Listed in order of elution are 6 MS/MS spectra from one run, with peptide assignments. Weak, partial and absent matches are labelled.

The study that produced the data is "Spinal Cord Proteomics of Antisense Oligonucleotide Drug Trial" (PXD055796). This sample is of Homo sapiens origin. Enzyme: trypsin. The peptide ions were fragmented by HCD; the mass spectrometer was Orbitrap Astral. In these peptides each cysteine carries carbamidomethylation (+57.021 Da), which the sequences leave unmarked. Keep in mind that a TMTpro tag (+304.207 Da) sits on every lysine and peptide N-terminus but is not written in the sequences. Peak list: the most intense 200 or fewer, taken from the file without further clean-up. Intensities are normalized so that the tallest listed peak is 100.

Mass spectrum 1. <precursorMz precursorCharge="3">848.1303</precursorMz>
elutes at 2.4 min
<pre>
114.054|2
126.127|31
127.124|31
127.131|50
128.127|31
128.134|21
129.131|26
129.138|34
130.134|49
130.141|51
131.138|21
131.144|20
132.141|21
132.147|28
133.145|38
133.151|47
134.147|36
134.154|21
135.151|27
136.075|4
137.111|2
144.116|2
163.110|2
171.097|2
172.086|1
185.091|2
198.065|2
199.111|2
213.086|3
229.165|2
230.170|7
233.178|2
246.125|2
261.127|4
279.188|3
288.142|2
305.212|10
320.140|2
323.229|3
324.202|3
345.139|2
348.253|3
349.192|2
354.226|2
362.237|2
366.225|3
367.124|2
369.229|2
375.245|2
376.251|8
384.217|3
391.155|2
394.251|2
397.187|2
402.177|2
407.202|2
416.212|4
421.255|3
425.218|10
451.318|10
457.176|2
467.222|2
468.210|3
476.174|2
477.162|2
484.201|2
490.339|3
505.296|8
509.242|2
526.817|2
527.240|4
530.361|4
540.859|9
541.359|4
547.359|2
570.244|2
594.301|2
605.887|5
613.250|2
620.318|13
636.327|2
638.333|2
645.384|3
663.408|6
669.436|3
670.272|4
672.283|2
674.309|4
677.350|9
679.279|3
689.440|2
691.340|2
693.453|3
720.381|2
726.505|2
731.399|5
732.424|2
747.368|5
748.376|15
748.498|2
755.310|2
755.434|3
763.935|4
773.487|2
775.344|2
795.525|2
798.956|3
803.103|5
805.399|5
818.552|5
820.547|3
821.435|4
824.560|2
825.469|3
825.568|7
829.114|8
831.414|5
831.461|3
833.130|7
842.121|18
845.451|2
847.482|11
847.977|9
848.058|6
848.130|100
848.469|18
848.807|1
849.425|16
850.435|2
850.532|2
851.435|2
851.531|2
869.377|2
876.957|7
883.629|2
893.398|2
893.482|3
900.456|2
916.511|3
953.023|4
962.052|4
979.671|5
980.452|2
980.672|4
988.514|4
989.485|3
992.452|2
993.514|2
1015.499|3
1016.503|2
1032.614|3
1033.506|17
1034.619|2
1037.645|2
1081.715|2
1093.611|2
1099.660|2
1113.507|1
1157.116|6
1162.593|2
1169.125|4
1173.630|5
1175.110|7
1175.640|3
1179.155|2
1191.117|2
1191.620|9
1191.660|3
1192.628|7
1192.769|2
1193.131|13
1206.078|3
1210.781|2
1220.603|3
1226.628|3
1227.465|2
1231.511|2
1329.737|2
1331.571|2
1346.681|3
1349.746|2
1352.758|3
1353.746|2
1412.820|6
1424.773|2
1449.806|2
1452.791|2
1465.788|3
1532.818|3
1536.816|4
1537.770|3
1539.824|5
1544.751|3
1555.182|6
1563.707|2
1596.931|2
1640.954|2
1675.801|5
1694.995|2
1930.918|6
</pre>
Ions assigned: y(1) +K (451.32) | y(2) +K (883.63) | y(4) +TP (1081.72) | y(5) +E (1210.78) | y(5)^2+ (605.89) | y(6)^2+ +N[+0.9840] (663.41) | y(7) +S (1412.82) | y(8)^2+ +P (755.43) | y(9) +S (1596.93) | y(9)^2+ (798.96) | y(13)^2+ (962.05) | b(1) +A (376.25) | b(2) +E (505.30) | b(3) +D (620.32) | b(4) +G (677.35) | b(5) +A (748.38) | b(8) +TPS (1033.51) | y(5)-H2O (1192.77) | y(13)-H2O^2+ (953.02) | b(6)-H2O (831.41) | b(8)-H2O (1015.50) | a(1) (348.25) | a(5) (720.38) | precursor-H2O^3+ (842.12) | precursor^3+ (848.13) | internal-DGAT (345.14) | internal-PSPSN[+0.9840] (484.20) | internal-PSPSN[+0.9840]E (613.25) | intact tag (305.21) | reporter (126.13) | reporter (127.12) | reporter (127.13) | reporter (128.13) | reporter (128.13) | reporter (129.13) | reporter (129.14) | reporter (130.13) | reporter (130.14) | reporter (131.14) | reporter (131.14) | reporter (132.14) | reporter (132.15) | reporter (133.15) | reporter (133.15) | reporter (134.15) | reporter (134.15) | reporter (135.15) | precursor^3+ isotope (848.47) | precursor^3+ 2nd isotope (848.81) | b(8)-H2O isotope (1016.50)
ID: AEDGATPSPSN[+0.9840]ETPKK (confidence 95%)
Theoretical neutral mass: 2541.3744 Da | Bond coverage: 13 of 15 | Source protein: Myristoylated alanine-rich C-kinase substrate (MARCKS, P29966)

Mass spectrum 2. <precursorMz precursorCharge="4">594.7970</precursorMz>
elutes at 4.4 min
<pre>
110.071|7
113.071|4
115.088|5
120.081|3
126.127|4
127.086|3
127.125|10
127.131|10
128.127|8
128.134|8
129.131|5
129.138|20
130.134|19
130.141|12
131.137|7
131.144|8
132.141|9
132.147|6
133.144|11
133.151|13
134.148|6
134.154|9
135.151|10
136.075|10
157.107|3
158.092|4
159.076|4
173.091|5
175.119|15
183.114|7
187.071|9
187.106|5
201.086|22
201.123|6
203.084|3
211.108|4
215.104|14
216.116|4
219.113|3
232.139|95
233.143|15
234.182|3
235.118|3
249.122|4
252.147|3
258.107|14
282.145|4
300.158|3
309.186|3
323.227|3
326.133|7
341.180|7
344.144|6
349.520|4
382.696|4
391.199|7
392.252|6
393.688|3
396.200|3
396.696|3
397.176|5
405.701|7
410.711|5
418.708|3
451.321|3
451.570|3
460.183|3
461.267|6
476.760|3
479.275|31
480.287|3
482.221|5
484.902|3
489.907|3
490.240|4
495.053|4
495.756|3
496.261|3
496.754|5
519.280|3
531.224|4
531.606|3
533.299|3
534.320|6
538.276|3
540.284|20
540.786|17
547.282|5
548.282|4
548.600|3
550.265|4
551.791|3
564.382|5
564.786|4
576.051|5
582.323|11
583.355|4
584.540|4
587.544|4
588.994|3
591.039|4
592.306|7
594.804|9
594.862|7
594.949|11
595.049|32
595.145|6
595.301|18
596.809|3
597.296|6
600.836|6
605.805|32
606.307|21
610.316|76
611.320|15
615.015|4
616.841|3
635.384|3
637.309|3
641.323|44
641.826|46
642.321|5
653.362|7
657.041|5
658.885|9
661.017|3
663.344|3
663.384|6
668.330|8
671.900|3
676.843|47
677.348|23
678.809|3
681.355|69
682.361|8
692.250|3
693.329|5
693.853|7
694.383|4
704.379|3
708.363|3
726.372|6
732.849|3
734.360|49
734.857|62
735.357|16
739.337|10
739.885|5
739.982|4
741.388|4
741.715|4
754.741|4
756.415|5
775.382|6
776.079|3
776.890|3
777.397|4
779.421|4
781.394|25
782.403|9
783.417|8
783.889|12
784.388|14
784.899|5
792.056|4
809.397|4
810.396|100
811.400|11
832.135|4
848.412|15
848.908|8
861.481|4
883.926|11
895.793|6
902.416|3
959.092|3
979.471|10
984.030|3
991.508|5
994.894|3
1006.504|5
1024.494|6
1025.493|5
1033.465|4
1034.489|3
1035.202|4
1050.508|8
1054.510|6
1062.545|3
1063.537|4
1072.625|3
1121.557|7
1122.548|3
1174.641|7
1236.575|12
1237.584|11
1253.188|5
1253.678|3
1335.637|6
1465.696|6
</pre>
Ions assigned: y(1) +R (175.12) | y(2) +G (232.14) | y(5) +SID (547.28) | y(7) +PH (781.39) | y(7)^2+ (391.20) | y(10)^2+ +AAR (540.28) | y(11)^2+ +M (605.81) | y(12)^2+ +A (641.32) | y(13)^2+ +A (676.84) | y(13)^3+ (451.57) | y(14)^2+ +D (734.36) | y(14)^3+ (489.91) | y(15)^2+ +V (783.89) | y(16)^2+ +E (848.41) | y(17)^2+ +A (883.93) | b(2) +SS (479.28) | b(3) +M (610.32) | b(4) +A (681.36) | b(5) +E (810.40) | b(7) +VD (1024.49) | y(1)-H2O (157.11) | y(1)-NH3 (158.09) | y(9)-NH3 (991.51) | y(9)-H2O^2+ (495.76) | y(9)-NH3^2+ (496.26) | y(10)-NH3 (1062.55) | y(11)-H2O^2+ (596.81) | y(11)-NH3^2+ (597.30) | y(13)-NH3 (1335.64) | y(13)-NH3^2+ (668.33) | y(15)-NH3^2+ (775.38) | b(2)-H2O (461.27) | b(3)-H2O (592.31) | b(4)-H2O (663.34) | b(17)-H2O^2+ (1006.50) | a(3) (582.32) | a(4) (653.36) | a(5) (782.40) | internal-DA-CO (159.08) | internal-AE-CO (173.09) | internal-DA (187.07) | internal-AE (201.09) | internal-SI (201.12) | internal-MA (203.08) | internal-PH (235.12) | internal-DAA (258.11) | internal-EVD-H2O (326.13) | internal-EVD (344.14) | immonium H (110.07) | reporter (126.13) | reporter (127.13) | reporter (127.13) | reporter (128.13) | reporter (128.13) | reporter (129.13) | reporter (129.14) | reporter (130.13) | reporter (130.14) | reporter (131.14) | reporter (131.14) | reporter (132.14) | reporter (132.15) | reporter (133.14) | reporter (133.15) | reporter (134.15) | reporter (134.15) | reporter (135.15) | y(2) isotope (233.14) | y(14)^3+ isotope (490.24) | y(10)^2+ isotope (540.79) | y(11)^2+ isotope (606.31) | b(3) isotope (611.32) | y(12)^2+ isotope (641.83) | y(13)^2+ isotope (677.35) | b(4) isotope (682.36) | y(14)^2+ isotope (734.86) | y(14)^2+ 2nd isotope (735.36) | y(15)^2+ isotope (784.39) | b(5) isotope (811.40) | y(16)^2+ isotope (848.91) | b(7) isotope (1025.49)
ID: SSMAEVDAAMAARPHSIDGR (confidence 99%)
Theoretical neutral mass: 2375.1647 Da | Bond coverage: 13 of 19 | Source protein: Heterogeneous nuclear ribonucleoproteins A2/B1 (HNRNPA2B1, P22626)

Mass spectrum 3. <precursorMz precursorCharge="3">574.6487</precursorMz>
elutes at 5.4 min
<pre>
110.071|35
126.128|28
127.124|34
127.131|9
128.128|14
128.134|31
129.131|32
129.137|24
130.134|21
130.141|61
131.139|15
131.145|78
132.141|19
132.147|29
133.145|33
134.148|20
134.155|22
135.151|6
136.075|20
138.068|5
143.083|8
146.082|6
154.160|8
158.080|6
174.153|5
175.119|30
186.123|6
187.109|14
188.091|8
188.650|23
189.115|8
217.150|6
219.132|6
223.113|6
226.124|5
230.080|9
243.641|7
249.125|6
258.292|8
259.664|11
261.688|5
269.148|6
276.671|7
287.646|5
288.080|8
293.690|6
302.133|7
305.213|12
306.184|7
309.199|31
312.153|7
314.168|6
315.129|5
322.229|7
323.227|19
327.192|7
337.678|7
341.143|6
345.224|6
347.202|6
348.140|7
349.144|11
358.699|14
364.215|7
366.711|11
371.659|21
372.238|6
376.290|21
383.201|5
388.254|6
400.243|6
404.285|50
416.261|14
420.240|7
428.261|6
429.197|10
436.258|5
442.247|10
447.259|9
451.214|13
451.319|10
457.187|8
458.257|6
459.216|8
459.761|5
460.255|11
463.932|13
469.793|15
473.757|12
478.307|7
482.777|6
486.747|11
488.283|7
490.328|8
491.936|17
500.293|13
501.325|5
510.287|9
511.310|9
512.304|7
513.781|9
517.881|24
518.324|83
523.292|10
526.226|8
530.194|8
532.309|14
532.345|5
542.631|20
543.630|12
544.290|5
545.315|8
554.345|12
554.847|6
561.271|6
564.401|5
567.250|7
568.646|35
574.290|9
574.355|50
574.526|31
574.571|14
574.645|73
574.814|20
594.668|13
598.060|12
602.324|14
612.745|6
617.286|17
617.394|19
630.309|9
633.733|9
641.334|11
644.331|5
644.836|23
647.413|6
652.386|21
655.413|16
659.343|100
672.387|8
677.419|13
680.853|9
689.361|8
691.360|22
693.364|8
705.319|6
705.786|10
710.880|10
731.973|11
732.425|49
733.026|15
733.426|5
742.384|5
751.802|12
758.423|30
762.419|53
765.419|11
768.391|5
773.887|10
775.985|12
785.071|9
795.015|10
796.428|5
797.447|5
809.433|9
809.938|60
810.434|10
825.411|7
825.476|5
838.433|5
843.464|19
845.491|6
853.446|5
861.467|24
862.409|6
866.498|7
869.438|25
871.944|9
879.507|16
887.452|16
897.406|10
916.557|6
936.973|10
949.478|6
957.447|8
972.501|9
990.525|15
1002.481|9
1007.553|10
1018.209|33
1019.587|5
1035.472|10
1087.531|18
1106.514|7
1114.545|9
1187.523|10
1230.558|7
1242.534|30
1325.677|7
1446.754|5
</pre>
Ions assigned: nothing assigned
ID: unassigned

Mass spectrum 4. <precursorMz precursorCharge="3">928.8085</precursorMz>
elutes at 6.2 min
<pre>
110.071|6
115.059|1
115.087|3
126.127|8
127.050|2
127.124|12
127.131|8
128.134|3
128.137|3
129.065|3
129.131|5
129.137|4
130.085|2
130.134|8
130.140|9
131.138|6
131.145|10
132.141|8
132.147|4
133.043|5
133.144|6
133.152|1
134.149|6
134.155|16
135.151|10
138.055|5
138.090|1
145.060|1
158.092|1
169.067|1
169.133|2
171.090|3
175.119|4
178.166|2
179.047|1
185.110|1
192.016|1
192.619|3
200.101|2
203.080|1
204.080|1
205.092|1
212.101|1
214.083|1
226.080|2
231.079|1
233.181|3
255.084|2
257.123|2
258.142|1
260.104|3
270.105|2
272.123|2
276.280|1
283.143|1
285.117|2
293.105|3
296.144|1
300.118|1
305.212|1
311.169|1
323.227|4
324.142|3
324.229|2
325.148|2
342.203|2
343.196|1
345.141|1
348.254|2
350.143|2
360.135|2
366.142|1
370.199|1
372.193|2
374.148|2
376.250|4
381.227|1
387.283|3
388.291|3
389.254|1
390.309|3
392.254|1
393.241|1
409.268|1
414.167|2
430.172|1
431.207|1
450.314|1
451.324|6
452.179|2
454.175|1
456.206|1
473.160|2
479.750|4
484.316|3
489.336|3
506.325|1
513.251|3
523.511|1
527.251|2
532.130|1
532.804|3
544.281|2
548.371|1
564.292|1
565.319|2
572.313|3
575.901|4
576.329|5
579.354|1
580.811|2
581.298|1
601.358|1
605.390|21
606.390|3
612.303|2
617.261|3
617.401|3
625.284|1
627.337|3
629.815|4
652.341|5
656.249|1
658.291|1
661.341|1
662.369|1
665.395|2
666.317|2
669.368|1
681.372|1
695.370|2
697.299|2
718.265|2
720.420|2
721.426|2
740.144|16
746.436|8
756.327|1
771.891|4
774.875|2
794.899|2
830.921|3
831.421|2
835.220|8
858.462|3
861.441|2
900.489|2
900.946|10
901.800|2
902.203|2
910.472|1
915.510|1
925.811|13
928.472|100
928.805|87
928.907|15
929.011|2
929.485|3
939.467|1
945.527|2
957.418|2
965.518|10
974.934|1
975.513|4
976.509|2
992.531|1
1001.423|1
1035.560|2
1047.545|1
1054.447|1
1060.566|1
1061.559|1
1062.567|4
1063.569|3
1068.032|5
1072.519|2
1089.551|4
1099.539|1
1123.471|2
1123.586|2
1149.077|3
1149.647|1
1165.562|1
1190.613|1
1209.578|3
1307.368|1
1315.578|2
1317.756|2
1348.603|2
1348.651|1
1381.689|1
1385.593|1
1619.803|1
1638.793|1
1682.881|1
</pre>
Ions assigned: y(1) +K (451.32) | y(3) +PG (605.39) | y(4) +D (720.42) | y(7) +GST (965.52) | y(9) +SA (1123.59) | b(1) +A (376.25) | b(2) +L (489.34) | b(3) +Q (617.40) | b(4) +E (746.44) | b(6) +ND (975.51) | b(7) +N (1089.55) | b(9) +VC (1348.65) | b(7)-NH3 (1072.52) | a(1) (348.25) | a(7) (1061.56) | precursor^3+ (928.47) | internal-CAQ (360.14) | internal-NVC (374.15) | internal-ENDN (473.16) | immonium C(cam) (133.04) | intact tag (305.21) | reporter (126.13) | reporter (127.12) | reporter (127.13) | reporter (128.13) | reporter (128.14) | reporter (129.13) | reporter (129.14) | reporter (130.13) | reporter (130.14) | reporter (131.14) | reporter (131.15) | reporter (132.14) | reporter (132.15) | reporter (133.14) | reporter (133.15) | reporter (134.15) | reporter (134.16) | reporter (135.15) | y(3) isotope (606.39) | y(4) isotope (721.43) | precursor^3+ isotope (928.81) | b(6) isotope (976.51) | a(7) isotope (1062.57) | a(7) 2nd isotope (1063.57)
ID: ALQENDNVCAQLSAGSTDPGK via the M+1 peak (confidence 99%)
Theoretical neutral mass: 2782.4053 Da | Bond coverage: 12 of 20 | Source protein: CCR4-NOT transcription complex subunit 10 (CNOT10, Q9H9A5)

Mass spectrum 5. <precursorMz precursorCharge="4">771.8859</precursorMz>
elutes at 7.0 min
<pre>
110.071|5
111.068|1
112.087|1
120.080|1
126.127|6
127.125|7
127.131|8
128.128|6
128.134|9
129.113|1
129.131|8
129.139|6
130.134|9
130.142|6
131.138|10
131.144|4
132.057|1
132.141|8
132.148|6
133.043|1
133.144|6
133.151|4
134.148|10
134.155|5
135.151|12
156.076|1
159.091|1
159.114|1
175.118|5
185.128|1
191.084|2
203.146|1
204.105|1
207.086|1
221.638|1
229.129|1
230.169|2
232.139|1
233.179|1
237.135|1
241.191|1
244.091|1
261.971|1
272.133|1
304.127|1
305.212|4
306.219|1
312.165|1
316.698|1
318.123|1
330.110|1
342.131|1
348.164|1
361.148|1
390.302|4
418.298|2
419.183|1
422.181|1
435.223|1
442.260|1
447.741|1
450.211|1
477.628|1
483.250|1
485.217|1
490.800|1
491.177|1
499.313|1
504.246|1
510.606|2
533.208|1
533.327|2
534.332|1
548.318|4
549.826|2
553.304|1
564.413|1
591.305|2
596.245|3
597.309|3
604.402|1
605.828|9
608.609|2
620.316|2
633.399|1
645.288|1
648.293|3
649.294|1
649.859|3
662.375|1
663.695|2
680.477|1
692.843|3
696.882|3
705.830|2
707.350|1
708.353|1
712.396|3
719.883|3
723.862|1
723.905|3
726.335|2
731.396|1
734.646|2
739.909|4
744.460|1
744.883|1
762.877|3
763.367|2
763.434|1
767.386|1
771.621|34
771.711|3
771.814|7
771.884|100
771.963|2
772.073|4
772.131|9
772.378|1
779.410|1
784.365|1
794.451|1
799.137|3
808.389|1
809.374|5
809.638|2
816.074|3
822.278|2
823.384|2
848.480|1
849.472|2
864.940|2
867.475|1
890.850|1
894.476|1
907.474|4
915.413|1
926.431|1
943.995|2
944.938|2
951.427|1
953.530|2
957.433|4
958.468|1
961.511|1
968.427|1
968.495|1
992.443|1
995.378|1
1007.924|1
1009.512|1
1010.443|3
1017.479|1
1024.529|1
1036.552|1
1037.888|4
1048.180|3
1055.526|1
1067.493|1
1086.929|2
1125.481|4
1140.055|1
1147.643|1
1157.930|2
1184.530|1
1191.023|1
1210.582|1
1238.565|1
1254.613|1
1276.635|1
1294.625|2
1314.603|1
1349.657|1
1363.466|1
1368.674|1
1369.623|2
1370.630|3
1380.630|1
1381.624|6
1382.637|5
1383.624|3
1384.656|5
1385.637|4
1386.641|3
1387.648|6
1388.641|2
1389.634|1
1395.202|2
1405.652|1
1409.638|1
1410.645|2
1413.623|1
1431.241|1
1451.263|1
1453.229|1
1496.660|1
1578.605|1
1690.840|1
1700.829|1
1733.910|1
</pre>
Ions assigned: y(1) +R (175.12) | y(2) +G (232.14) | y(6) (620.32) | y(7) +S (707.35) | y(8) +T (808.39) | y(9) +C (968.43) | y(10) +V (1067.49) | y(12) +LN (1294.63) | y(13) +D (1409.64) | y(15)^2+ +HV (823.38) | b(3)^2+ +ENK (490.80) | b(4)^2+ +D (548.32) | b(5)^2+ +D (605.83) | b(6)^2+ +L (662.38) | b(7)^2+ +N[+0.9840] (719.88) | b(10)^3+ +HVD (597.31) | b(18)^2+ (1349.66) | y(3)-NH3 (312.17) | b(8)-H2O^2+ (779.41) | precursor-NH3^4+ (767.39) | immonium H (110.07) | immonium R-NH3 (112.09) | immonium F (120.08) | immonium R (129.11) | immonium C(cam) (133.04) | intact tag (305.21) | reporter (126.13) | reporter (127.13) | reporter (127.13) | reporter (128.13) | reporter (128.13) | reporter (129.13) | reporter (129.14) | reporter (130.13) | reporter (130.14) | reporter (131.14) | reporter (131.14) | reporter (132.14) | reporter (132.15) | reporter (133.14) | reporter (133.15) | reporter (134.15) | reporter (134.16) | reporter (135.15) | intact tag isotope (306.22) | y(7) isotope (708.35) | y(13) isotope (1410.65)
ID: ENKDDLN[+0.9840]HVDLNVCTSFSGPGR via the M+1 peak (confidence 85%)
Theoretical neutral mass: 3082.5275 Da | Bond coverage: 15 of 21 | Source protein: CD109 antigen (CD109, Q6YHK3)

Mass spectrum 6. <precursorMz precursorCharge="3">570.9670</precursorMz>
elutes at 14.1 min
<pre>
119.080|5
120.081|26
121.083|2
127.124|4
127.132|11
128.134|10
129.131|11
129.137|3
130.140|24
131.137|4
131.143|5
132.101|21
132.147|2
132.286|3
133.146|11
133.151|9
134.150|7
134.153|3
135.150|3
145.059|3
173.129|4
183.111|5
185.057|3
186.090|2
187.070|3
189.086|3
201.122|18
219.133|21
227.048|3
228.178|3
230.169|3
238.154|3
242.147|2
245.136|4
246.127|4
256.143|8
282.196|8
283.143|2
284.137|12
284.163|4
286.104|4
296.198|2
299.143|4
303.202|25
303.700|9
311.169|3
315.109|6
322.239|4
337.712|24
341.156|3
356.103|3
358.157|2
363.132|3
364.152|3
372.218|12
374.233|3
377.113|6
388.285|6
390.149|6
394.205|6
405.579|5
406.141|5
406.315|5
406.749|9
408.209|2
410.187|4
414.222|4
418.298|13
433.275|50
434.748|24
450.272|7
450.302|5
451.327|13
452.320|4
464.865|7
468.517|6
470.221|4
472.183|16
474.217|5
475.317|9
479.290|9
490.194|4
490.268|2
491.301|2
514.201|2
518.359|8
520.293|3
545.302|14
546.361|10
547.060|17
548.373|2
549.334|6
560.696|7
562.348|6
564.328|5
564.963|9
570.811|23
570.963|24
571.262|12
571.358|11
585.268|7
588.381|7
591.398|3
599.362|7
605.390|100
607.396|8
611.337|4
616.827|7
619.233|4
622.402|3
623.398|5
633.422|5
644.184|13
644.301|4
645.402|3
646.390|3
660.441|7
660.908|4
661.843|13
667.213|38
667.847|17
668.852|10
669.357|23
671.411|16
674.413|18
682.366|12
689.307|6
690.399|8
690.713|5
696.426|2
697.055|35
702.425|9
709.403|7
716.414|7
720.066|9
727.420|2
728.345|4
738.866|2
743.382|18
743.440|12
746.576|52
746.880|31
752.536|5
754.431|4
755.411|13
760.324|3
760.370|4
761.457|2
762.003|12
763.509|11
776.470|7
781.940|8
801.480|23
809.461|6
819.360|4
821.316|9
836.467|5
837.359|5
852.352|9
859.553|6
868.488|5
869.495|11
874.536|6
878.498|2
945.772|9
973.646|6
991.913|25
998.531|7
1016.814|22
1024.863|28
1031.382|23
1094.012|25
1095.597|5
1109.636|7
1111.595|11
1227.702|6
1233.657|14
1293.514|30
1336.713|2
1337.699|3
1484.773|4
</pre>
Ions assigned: y(2) +SL (219.13) | y(7) (837.36) | b(1) +Q (433.28) | b(2) +L (546.36) | b(3) +Q (674.41) | b(4) +S (761.46) | b(5) +L (874.54) | y(2)-H2O (201.12) | y(7)-H2O (819.36) | b(4)-H2O (743.44) | a(2) (518.36) | precursor-H2O^3+ (564.96) | reporter (127.12) | reporter (127.13) | reporter (128.13) | reporter (129.13) | reporter (129.14) | reporter (130.14) | reporter (131.14) | reporter (131.14) | reporter (132.15) | reporter (133.15) | reporter (133.15) | reporter (134.15) | reporter (134.15) | reporter (135.15)
ID: QLQSLTCDLESL (confidence 60%)